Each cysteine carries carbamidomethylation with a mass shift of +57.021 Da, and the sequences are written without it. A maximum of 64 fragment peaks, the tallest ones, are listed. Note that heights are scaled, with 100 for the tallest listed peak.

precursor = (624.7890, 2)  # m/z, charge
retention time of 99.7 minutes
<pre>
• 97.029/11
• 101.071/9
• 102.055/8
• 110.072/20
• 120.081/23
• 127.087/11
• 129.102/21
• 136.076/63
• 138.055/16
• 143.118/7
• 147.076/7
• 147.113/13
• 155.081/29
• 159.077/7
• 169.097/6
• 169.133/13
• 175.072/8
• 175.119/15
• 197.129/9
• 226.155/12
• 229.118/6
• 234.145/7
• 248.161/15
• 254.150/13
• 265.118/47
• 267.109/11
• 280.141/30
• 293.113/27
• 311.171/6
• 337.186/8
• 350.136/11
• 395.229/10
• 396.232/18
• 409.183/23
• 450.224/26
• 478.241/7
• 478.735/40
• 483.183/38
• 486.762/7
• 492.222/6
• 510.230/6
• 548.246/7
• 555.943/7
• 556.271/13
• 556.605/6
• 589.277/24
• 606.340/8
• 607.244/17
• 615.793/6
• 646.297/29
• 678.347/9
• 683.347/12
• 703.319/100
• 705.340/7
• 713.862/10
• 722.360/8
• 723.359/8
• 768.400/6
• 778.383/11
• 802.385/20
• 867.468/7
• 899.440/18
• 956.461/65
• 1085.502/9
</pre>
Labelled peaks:
mz,ion
102.055,imm E
127.087,internal GP-CO
136.076,imm Y
155.081,internal GP
169.133,internal PV-CO
197.129,internal PV
254.150,internal GPV
265.118,a2+
293.113,b2+
311.171,internal GPVG
350.136,b3+
450.224,y9++
478.735,y10++
492.222,y4+
589.277,y5+
646.297,y6+
703.319,y7+
802.385,y8+
899.440,y9+
956.461,y10+
1085.502,y11+
Peptide: YEGPVGGPGMRE (prob. 0.99)
Error: +2.4 ppm | Matched intensity: 53% | Backbone bonds with an ion: 8 of 11 | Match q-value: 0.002 | Neutral mass: 1247.563 Da | Specificity: one end was not made by the enzyme | Residues the ladder does not order: G9-E12

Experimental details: Digestion enzyme: trypsin. Recorded with HCD fragmentation (instrument: Q Exactive).